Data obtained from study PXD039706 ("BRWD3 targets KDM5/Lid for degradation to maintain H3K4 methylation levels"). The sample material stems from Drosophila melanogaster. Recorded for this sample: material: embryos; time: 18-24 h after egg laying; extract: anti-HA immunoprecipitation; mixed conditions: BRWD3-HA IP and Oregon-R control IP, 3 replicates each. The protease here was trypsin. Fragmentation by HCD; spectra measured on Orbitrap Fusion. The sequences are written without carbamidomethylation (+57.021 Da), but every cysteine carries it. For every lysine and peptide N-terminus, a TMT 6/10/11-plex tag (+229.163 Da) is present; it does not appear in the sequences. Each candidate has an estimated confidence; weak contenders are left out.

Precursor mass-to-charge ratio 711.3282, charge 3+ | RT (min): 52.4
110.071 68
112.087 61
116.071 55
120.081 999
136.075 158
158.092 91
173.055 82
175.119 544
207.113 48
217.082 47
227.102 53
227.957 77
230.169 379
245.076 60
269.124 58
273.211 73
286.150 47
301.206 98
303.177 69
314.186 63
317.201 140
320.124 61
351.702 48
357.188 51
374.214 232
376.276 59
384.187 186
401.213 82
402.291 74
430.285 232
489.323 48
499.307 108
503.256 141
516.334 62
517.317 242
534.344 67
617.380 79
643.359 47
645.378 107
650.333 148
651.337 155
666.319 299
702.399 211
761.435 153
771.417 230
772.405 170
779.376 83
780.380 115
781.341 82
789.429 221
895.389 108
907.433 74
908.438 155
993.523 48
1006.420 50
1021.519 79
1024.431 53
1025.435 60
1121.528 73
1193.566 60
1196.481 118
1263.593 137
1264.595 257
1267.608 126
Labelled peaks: 175.119 is y1 +R; 303.177 is y2 +Q; 374.214 is y3 +A; 503.256 is y4 +E; 666.319 is y5 +Y; 781.341 is y6 +D; 895.389 is y7 +N; 1024.431 is y8 +E; 1196.481 is y10 +GD; 317.201 is b1 +S; 430.285 is b2 +L; 517.317 is b3 +S; 645.378 is b4 +Q; 702.399 is b5 +G; 789.429 is b6 +S; 993.523 is b8 +FG; 158.092 is y1-NH3; 286.150 is y2-NH3; 357.188 is y3-NH3; 1006.420 is y8-H2O; 499.307 is b3-H2O; 771.417 is b6-H2O; 772.405 is b6-NH3; 402.291 is a2; 489.323 is a3; 617.380 is a4; 761.435 is a6; 173.055 is internal GD; 217.082 is internal DE-CO; 245.076 is internal DE; 320.124 is internal FGD; 112.087 is immonium R-NH3; 120.081 is immonium F; 136.075 is immonium Y; 230.169 is cleaved tag; 1025.435 is y8 M+1
Proposed peptide: SLSQGSFGDENDYEAQR, probability 99%
Modified residues: only the fixed ones | Formula: C86[13C]4H135N24[15N]O35 | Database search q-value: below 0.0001 | Protein match: LD07988p (Dmel\CG8578, Q9VXN3) | Organism: Drosophila melanogaster